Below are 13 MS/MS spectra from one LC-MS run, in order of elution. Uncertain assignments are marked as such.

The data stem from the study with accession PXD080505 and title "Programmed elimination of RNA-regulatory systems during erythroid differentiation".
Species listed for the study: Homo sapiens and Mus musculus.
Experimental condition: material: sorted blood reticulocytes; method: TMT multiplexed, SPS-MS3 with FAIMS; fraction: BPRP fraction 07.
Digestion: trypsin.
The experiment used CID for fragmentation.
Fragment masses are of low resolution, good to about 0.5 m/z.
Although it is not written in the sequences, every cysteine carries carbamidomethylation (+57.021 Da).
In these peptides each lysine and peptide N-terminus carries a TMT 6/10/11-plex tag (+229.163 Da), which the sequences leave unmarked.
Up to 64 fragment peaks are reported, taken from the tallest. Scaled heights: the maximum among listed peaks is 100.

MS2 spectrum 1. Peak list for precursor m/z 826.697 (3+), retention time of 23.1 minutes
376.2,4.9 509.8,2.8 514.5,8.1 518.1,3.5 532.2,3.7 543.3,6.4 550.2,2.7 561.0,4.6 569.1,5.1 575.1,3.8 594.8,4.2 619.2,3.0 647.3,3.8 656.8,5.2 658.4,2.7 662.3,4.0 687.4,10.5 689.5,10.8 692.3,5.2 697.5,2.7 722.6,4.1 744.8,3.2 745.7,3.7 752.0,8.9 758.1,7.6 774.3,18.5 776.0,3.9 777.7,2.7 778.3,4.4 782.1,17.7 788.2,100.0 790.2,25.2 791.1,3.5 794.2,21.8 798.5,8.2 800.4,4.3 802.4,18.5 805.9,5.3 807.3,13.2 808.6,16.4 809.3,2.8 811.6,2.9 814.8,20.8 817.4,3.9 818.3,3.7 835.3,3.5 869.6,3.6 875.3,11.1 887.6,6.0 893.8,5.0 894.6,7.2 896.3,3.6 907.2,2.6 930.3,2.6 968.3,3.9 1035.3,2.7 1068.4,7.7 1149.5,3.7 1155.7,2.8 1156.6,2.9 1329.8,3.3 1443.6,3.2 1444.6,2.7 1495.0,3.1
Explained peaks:
| m/z | ion |
|---|---|
| 376.2 | y1 |
| 543.3 | y2 |
| 687.4 | y4 |
| 774.3 | y5 |
| 875.3 | y6 |
| 1035.3 | y7 |
| 1149.5 | y8 |
| 662.3 | y10²⁺ |
| 893.8 | y15²⁺ |
| 692.3 | b4 |
| 807.3 | b5 |
| 1068.4 | b8 |
| 1155.7 | b9 |
| 1443.6 | b12 |
| 802.4 | b13²⁺ |
| 896.3 | b15²⁺ |
| 532.2 | y3-H3PO4 |
| 794.2 | parent-H3PO4³⁺ |
| 1444.6 | b12+i |
Candidates:
1. DSFIDSSSSSSNCTSGSS(ph)K - very likely
2. DSFIDSSSSSSNCTSGS(ph)SK - long shot
Modified residues: phosphorylation on S18
Chemical formula: C90[13C]8H159N24[15N]2O44PS
Order not fixed by the main ion series: D1-I4, G16-S17

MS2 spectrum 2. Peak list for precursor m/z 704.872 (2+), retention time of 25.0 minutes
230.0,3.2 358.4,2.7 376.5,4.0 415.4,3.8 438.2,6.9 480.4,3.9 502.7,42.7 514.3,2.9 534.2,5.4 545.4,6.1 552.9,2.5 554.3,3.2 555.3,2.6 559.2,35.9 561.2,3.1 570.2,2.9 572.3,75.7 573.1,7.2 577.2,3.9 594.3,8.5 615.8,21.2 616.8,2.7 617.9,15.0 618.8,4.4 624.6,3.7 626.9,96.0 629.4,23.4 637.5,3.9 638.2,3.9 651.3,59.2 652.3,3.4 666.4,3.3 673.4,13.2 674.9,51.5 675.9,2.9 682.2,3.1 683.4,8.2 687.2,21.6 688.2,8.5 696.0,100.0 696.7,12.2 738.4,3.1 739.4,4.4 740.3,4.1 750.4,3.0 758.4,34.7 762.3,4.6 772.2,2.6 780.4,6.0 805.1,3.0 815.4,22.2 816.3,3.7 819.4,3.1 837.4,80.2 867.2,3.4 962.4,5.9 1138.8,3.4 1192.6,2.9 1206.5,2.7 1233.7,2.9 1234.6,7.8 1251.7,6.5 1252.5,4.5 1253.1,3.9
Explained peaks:
| m/z | ion |
|---|---|
| 572.3 | y5 |
| 758.4 | y7 |
| 415.4 | b2 |
| 514.3 | b3 |
| 651.3 | b4 |
| 837.4 | b6 |
| 1234.6 | b10 |
| 554.3 | y5-H2O |
| 819.4 | b6-H2O |
| 696.0 | parent-H2O²⁺ |
| 573.1 | y5+i |
| 652.3 | b4+i |
Candidates:
1. QGVDADINGLR plus a sodium ion in place of a proton (+21.982 Da), site not determined - very likely

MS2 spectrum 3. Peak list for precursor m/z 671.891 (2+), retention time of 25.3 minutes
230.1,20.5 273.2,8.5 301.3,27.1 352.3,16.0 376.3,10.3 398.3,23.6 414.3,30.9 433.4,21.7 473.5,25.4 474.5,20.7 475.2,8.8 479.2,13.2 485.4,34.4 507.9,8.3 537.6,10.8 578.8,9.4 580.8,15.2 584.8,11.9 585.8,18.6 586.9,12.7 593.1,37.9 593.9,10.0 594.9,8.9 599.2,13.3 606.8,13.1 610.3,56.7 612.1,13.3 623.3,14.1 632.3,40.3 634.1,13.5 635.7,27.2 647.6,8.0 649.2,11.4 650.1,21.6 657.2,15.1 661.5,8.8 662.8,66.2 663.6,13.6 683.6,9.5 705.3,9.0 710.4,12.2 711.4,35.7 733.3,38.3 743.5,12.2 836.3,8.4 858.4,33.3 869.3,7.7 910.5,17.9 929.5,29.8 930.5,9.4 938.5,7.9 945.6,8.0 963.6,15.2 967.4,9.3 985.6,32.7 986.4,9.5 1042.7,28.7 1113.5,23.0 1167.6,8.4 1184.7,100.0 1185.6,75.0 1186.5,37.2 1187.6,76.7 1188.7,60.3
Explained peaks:
| m/z | ion |
|---|---|
| 376.3 | y1 |
| 610.3 | y3 |
| 858.4 | y5 |
| 929.5 | y6 |
| 1042.7 | y7 |
| 301.3 | b1 |
| 414.3 | b2 |
| 485.4 | b3 |
| 967.4 | b7 |
| 273.2 | a1 |
| 662.8 | parent-H2O²⁺ |
| 930.5 | y6+i |
Candidates:
1. ALAPEYAK plus a sodium ion in place of a proton (+21.982 Da), site not determined - very likely

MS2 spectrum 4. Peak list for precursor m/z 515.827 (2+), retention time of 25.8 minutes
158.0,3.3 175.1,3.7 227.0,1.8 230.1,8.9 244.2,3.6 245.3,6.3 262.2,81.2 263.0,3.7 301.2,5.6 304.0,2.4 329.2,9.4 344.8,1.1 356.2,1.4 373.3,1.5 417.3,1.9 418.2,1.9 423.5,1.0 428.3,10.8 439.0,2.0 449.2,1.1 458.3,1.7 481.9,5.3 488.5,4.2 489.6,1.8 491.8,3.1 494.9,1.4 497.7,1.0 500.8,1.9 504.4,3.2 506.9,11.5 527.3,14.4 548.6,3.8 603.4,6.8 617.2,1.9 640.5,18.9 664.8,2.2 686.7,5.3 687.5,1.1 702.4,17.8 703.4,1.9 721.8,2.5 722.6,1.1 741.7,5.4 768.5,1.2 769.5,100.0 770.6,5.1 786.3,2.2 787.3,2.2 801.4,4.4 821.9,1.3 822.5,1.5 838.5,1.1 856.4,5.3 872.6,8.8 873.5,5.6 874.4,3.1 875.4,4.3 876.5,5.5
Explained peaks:
| m/z | ion |
|---|---|
| 175.1 | y1 |
| 262.2 | y2 |
| 504.4 | y4 |
| 603.4 | y5 |
| 702.4 | y6 |
| 329.2 | b1 |
| 428.3 | b2 |
| 527.3 | b3 |
| 640.5 | b4 |
| 769.5 | b5 |
| 856.4 | b6 |
| 158.0 | y1-NH3 |
| 301.2 | a1 |
| 506.9 | parent-H2O²⁺ |
| 703.4 | y6+i |
| 770.6 | b5+i |
Candidates:
1. VVVLESR - near certain
Modified residues: only the fixed ones
Chemical formula: C43[13C]4H84N11[15N]O13
Order not fixed by the main ion series: none

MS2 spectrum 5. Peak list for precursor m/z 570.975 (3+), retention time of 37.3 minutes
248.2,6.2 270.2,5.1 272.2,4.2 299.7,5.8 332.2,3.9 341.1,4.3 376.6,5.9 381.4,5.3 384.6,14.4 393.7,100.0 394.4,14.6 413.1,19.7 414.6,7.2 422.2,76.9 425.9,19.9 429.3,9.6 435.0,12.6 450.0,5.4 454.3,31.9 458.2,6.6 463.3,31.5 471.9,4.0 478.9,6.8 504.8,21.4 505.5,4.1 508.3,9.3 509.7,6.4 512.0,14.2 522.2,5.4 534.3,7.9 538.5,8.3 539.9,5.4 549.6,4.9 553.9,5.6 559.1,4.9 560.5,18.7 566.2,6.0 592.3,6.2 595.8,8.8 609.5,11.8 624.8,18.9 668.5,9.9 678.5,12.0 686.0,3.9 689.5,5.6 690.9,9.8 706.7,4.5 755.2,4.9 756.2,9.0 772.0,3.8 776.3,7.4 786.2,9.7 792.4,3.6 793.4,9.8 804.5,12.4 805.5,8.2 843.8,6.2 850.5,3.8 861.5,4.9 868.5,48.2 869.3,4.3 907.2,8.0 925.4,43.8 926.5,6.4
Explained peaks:
| m/z | ion |
|---|---|
| 463.3 | y2 |
| 689.5 | y4 |
| 786.2 | y5 |
| 393.7 | y5²⁺ |
| 422.2 | y6²⁺ |
| 478.9 | y7²⁺ |
| 755.2 | b5 |
| 868.5 | b6 |
| 435.0 | b6²⁺ |
| 925.4 | b7 |
| 512.0 | b8²⁺ |
| 624.8 | b10²⁺ |
| 668.5 | b11²⁺ |
| 425.9 | b6-H2O²⁺ |
| 454.3 | b7-H2O²⁺ |
| 560.5 | y8²⁺ or b9²⁺ |
| 926.5 | b7+i |
Candidates:
1. AFSGYLGPD(-h2o)ESK - likely
2. AFSGYLGPDE(-h2o)SK - long shot

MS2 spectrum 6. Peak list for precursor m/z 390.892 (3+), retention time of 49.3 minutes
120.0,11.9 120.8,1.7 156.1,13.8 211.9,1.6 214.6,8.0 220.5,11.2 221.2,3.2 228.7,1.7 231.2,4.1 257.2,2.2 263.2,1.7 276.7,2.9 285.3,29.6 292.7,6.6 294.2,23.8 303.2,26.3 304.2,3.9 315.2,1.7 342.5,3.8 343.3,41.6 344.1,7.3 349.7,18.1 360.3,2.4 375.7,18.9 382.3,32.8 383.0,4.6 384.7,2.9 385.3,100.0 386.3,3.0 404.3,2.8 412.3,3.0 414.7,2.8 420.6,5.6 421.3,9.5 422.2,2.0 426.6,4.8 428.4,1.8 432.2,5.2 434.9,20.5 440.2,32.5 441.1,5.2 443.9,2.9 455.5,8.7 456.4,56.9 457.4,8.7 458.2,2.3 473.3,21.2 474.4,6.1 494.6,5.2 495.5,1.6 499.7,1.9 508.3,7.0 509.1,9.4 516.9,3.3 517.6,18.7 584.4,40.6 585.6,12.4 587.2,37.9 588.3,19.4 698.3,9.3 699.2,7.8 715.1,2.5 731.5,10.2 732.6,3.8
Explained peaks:
| m/z | ion |
|---|---|
| 156.1 | y1 |
| 303.2 | y2 |
| 440.2 | y3 |
| 220.5 | y3²⁺ |
| 587.2 | y4 |
| 294.2 | y4²⁺ |
| 414.7 | y6²⁺ |
| 343.3 | b1 |
| 456.4 | b2 |
| 584.4 | b3 |
| 731.5 | b4 |
| 434.9 | b5²⁺ |
| 698.3 | y5-NH3 |
| 120.0 | immonium F |
| 441.1 | y3+i |
| 457.4 | b2+i |
| 585.6 | b3+i |
| 588.3 | y4+i |
| 732.6 | b4+i |
Candidates:
1. LIQFHFH - near certain
Modified residues: only the fixed ones
Chemical formula: C55[13C]4H84N13[15N]O11
Order not fixed by the main ion series: none

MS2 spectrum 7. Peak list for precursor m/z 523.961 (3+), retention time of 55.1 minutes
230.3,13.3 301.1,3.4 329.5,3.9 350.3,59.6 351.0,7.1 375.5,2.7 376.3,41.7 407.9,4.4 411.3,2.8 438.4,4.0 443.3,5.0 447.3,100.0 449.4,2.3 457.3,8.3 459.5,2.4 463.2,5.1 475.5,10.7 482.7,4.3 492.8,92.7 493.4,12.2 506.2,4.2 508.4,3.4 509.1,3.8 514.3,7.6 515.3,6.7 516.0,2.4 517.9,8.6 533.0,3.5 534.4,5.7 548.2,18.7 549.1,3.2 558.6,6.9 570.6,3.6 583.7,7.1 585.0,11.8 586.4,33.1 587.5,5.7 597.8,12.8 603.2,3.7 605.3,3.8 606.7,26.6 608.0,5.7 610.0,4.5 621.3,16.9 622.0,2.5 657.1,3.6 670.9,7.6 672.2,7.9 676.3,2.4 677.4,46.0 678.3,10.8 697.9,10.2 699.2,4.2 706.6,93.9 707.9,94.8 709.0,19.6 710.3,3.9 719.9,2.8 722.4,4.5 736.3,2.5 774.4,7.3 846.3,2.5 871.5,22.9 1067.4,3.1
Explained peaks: none made
Candidates: no peptide assigned

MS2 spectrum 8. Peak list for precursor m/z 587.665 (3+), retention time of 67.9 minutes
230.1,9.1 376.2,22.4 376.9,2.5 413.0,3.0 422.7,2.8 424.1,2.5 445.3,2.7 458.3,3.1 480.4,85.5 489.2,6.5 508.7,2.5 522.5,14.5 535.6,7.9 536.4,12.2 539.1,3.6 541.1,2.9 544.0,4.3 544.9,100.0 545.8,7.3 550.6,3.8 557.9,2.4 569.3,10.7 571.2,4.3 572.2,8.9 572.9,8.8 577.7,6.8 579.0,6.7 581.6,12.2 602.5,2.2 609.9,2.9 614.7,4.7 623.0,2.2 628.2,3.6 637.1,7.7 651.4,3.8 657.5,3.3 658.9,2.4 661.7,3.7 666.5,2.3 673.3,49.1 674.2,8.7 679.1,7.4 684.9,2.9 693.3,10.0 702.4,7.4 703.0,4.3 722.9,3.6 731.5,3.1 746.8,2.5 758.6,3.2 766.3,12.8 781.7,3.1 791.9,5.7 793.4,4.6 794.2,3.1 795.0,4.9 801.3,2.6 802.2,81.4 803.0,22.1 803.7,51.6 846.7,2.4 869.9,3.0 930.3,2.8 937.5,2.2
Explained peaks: none made
Candidates: none found

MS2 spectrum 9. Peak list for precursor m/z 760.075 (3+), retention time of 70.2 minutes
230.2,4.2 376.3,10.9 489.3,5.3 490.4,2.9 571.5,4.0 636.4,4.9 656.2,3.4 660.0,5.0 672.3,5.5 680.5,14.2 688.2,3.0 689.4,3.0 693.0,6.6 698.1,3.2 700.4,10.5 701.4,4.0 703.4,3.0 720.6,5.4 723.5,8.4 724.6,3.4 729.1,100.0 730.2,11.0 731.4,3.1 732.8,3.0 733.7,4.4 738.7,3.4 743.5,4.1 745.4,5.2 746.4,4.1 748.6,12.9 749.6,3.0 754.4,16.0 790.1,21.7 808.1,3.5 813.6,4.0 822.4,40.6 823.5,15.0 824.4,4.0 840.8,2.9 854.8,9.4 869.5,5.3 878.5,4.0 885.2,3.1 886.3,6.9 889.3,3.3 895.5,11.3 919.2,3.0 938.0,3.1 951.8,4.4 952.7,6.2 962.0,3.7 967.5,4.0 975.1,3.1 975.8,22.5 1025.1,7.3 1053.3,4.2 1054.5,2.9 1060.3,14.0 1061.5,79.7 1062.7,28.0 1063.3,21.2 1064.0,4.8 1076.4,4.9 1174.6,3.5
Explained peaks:
| m/z | ion |
|---|---|
| 376.3 | y1 |
| 489.3 | y2 |
| 636.4 | y3 |
| 723.5 | y4 |
| 1174.6 | y9 |
| 698.1 | y11²⁺ |
| 790.1 | y13²⁺ |
| 854.8 | y14²⁺ |
| 975.8 | y16²⁺ |
| 571.5 | b3 |
| 700.4 | b4 |
| 813.6 | b5 |
| 729.1 | b12²⁺ |
| 895.5 | b15²⁺ |
| 754.4 | parent-H2O³⁺ |
| 701.4 | b4+i |
| 724.6 | y4+i |
Candidates:
1. VNQELAGYTGGDVSFIK and a sodium ion in place of a proton (+21.982 Da), position not fixed by the fragments - very likely

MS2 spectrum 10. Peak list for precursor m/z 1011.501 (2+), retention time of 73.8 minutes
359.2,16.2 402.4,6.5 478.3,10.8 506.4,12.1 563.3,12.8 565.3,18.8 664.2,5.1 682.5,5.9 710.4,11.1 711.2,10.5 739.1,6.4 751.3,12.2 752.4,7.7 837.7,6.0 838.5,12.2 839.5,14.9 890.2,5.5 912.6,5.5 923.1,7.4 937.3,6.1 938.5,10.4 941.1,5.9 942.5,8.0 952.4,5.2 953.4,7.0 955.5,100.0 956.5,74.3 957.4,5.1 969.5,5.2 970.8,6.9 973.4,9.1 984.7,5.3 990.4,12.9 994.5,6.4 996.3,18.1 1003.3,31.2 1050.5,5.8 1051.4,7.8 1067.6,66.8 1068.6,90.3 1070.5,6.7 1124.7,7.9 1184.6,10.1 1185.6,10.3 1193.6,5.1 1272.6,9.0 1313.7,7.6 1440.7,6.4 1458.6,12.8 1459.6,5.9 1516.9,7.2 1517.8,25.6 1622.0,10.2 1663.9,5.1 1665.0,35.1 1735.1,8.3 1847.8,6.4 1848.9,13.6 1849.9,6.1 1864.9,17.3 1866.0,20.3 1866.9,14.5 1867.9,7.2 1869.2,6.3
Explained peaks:
| m/z | ion |
|---|---|
| 402.4 | y3 |
| 565.3 | y4 |
| 664.2 | y5 |
| 751.3 | y6 |
| 955.5 | y8 |
| 1070.5 | y9 |
| 1184.6 | y10 |
| 1663.9 | y14 |
| 359.2 | b1 |
| 506.4 | b2 |
| 563.3 | b3 |
| 710.4 | b4 |
| 838.5 | b5 |
| 952.4 | b6 |
| 1067.6 | b7 |
| 1847.8 | b14 |
| 938.5 | y8-NH3 |
| 1050.5 | b7-NH3 |
| 1440.7 | b11-NH3 |
| 478.3 | a2 |
| 682.5 | a4 |
| 1003.3 | parent-NH3²⁺ |
| 752.4 | y6+i |
| 956.5 | y8+i |
Candidates:
1. EFGFQNN(deam)GFSVYINR - near certain
Modified residues: deamidation on N7
Chemical formula: C90[13C]4H133N22[15N]O27
Order not fixed by the main ion series: G8-F9, I13-N14

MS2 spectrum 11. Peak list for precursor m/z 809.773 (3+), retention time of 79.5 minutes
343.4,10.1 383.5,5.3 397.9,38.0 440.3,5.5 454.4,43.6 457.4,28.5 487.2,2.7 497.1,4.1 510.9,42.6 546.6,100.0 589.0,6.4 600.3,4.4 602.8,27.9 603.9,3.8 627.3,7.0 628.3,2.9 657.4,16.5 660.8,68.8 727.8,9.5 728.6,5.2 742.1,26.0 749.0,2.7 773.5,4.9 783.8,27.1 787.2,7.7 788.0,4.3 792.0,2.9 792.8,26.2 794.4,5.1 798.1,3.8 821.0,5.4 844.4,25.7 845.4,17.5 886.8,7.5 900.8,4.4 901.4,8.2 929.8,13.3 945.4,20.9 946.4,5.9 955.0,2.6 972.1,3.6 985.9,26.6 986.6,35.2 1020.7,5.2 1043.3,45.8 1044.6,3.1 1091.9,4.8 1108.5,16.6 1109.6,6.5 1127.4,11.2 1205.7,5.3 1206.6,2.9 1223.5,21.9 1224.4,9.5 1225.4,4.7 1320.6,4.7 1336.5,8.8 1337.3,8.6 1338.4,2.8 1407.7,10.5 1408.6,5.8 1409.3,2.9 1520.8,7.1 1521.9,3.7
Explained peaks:
| m/z | ion |
|---|---|
| 343.4 | y3 |
| 457.4 | y4 |
| 627.3 | y6 |
| 787.2 | y7 |
| 844.4 | y8 |
| 945.4 | y9 |
| 1108.5 | y10 |
| 1223.5 | y11 |
| 1336.5 | y12 |
| 1407.7 | y13 |
| 1520.8 | y14 |
| 487.2 | b3 |
| 600.3 | b4 |
| 657.4 | b5 |
| 794.4 | b6 |
| 397.9 | b6²⁺ |
| 454.4 | b7²⁺ |
| 1020.7 | b8 |
| 510.9 | b8²⁺ |
| 546.6 | b9²⁺ |
| 602.8 | b10²⁺ |
| 660.8 | b11²⁺ |
| 742.1 | b12²⁺ |
| 792.8 | b13²⁺ |
| 821.0 | b14²⁺ |
| 901.4 | b15²⁺ |
| 929.8 | b16²⁺ |
| 985.9 | b17²⁺ |
| 1043.3 | b18²⁺ |
| 1127.4 | b20²⁺ |
| 440.3 | y4-NH3 |
| 628.3 | y6+i |
| 788.0 | y7+i |
| 845.4 | y8+i |
| 946.4 | y9+i |
| 1109.6 | y10+i |
| 1224.4 | y11+i |
| 1337.3 | y12+i |
| 1408.6 | y13+i |
| 1521.9 | y14+i |
Candidates:
1. SVALGHLLAIDYTGCGINPAR - near certain
Modified residues: only the fixed ones
Chemical formula: C104[13C]4H176N29[15N]O31S
Order not fixed by the main ion series: S1-A3, P19-A20

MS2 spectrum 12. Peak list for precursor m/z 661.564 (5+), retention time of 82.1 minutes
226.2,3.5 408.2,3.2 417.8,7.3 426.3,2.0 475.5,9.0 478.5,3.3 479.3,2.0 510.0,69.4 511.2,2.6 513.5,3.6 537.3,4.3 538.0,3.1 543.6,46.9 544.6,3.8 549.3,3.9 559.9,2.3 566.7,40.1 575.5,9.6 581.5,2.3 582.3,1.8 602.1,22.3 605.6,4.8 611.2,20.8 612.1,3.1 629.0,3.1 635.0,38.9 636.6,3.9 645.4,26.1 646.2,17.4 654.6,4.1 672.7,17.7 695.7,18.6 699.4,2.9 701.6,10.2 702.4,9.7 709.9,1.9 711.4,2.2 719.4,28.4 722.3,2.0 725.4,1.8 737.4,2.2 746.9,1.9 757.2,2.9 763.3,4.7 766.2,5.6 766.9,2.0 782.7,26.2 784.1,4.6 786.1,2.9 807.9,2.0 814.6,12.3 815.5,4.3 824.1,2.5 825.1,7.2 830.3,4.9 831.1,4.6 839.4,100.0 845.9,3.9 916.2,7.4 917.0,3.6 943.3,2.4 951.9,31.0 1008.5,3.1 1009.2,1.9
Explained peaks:
| m/z | ion |
|---|---|
| 513.5 | y2 |
| 475.5 | y6²⁺ |
| 510.0 | y7²⁺ |
| 566.7 | y8²⁺ |
| 645.4 | y10²⁺ |
| 814.6 | y14²⁺ |
| 543.6 | y14³⁺ |
| 695.7 | y18³⁺ |
| 699.4 | b5 |
| 611.2 | b11²⁺ |
| 782.7 | b14²⁺ |
| 839.4 | b15²⁺ |
| 916.2 | b17²⁺ |
| 951.9 | b18²⁺ |
| 602.1 | y9²⁺ or b11-H2O²⁺ |
Candidates:
1. VADALANAAGHLDDLPGALSALS(-h2o)DLHAHK - long shot
2. VADALANAAGHLDDLPGALS(-h2o)ALSDLHAHK - long shot
3. VADALANAAGHLDDLPGALSALSD(-h2o)LHAHK - long shot

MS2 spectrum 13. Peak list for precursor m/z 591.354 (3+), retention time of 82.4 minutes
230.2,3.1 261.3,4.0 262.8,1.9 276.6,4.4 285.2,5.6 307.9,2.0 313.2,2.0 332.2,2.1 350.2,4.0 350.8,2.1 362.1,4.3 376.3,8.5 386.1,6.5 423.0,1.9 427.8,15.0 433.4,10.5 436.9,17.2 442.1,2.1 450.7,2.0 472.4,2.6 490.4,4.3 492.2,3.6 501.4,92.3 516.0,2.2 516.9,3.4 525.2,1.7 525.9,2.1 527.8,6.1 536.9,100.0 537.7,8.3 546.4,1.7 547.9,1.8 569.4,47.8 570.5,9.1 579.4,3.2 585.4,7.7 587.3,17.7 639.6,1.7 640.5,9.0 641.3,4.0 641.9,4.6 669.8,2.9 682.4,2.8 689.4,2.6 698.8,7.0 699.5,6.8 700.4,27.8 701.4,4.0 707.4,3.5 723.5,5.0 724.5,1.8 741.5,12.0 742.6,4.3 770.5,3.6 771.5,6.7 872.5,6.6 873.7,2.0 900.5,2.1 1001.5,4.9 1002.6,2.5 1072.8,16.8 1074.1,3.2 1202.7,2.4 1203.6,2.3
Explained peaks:
| m/z | ion |
|---|---|
| 376.3 | y1 |
| 433.4 | y2 |
| 490.4 | y3 |
| 587.3 | y4 |
| 700.4 | y5 |
| 350.8 | y5²⁺ |
| 771.5 | y6 |
| 386.1 | y6²⁺ |
| 900.5 | y7 |
| 450.7 | y7²⁺ |
| 569.4 | b3 |
| 640.5 | b4 |
| 741.5 | b5 |
| 872.5 | b6 |
| 436.9 | b6²⁺ |
| 1001.5 | b7 |
| 501.4 | b7²⁺ |
| 1072.8 | b8 |
| 536.9 | b8²⁺ |
| 641.9 | b10²⁺ |
| 682.4 | y5-H2O |
| 723.5 | b5-H2O |
| 427.8 | b6-H2O²⁺ |
| 570.5 | b3+i |
| 641.3 | b4+i |
| 701.4 | y5+i |
| 724.5 | b5-H2O+i |
| 742.6 | b5+i |
| 873.7 | b6+i |
| 1002.6 | b7+i |
Candidates:
1. LLLATMEALN(-nh3)GGK - likely